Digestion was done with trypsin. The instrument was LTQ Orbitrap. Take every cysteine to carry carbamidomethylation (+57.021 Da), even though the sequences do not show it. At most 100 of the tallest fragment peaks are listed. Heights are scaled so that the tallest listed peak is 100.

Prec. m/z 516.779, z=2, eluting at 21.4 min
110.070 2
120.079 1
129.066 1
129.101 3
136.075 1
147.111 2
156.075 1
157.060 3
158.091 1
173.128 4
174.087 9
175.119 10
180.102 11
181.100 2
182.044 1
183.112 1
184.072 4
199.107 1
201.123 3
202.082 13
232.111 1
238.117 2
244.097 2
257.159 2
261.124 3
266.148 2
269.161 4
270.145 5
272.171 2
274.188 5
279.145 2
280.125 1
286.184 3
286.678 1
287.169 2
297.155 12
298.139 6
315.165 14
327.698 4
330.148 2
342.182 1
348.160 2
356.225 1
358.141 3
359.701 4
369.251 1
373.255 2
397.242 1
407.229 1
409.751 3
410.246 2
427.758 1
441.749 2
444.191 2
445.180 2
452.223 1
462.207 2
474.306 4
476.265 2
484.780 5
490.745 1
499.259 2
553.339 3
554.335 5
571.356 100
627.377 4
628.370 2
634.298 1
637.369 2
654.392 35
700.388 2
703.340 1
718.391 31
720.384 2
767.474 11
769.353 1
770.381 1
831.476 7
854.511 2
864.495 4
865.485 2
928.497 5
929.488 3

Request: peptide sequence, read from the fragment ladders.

The precursor m/z of 516.779 at charge 2+ translates to a neutral mass of 1031.543 Da.

y ladder (C-terminus first), start = water + proton (19.018):
y1 175.119: +156.101 = R
y2 274.188: +99.069 = V
y3 373.255: +99.067 = V
y4 474.306: +101.051 = T
y5 571.356: +97.050 = P
y6 718.391: +147.035 = M(+15.99)
y7 831.476: +113.085 = L/I
The last y ion falls 201.07 short of MH+, which corresponds to possibly N + S (order not shown)

Starting from a proton (1.007), the b series reads from the N-terminus:
b2 202.082: +201.075 = possibly N + S (order not shown)
b3 315.165: +113.083 = L/I
b4 462.207: +147.042 = M(+15.99)

These singly charged ions give only part of the sequence: [gap 201.075]LM[+15.9949]PTVVR. Mass does not tell L from I, so L stands for either.

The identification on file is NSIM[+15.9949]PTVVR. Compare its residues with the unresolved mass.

201.075 = NS (calculated 201.075)
Peptide mass: 1031.543 Da (calculated).

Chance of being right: 0.99
Marked peaks: 571.356 (y_5), 654.392 (y_6-CH4SO), 718.391 (y_6), 315.165 (b_3), 202.082 (b_2), 297.155 (b_3-H2O), 767.474 (y_7-CH4SO), 175.119 (y_1), 174.087 (a_2), 831.476 (y_7), 298.139 (b_3-NH3), 484.780 (parent-CH4SO(2+)), 554.335 (y_5-NH3), 274.188 (y_2), 359.701 (y_6(2+)), 173.128 (int SI-CO), 184.072 (b_2-H2O), 327.698 (y_6-CH4SO(2+)), 474.306 (y_4), 553.339 (y_5-H2O), 286.184 (y_5(2+)), 201.123 (int SI), 330.148 (int SIM[+15.9949]-H2O), 445.180 (b_4-NH3), 348.160 (int SIM[+15.9949]), 700.388 (y_6-H2O), 444.191 (b_4-H2O), 462.207 (b_4), 373.255 (y_3), 287.169 (a_3), 257.159 (y_2-NH3), 854.511 (y_8-CH4SO), 158.091 (y_1-NH3), 199.107 (int PT), 183.112 (int SI-H2O), 397.242 (int PTVV), 356.225 (y_3-NH3)